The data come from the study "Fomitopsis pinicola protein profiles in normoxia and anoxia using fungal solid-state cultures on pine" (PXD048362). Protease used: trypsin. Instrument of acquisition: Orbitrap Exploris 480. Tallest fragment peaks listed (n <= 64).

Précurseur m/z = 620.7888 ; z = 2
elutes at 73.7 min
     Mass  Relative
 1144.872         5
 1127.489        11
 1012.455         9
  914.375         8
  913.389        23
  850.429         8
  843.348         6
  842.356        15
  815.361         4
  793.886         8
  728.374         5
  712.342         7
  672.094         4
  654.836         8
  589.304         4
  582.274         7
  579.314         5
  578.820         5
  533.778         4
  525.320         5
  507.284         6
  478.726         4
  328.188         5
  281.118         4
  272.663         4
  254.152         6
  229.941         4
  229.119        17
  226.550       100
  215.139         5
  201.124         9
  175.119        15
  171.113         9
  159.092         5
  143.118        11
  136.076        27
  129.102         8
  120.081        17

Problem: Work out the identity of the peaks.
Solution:
120.081 → imm. F
175.119 → y1
201.124 → a2
229.119 → b2
328.188 → b3
582.274 → y4
842.356 → y6
913.389 → y7
1012.455 → y8
1127.489 → y9

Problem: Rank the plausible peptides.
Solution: IDVAMEMFER - 0.99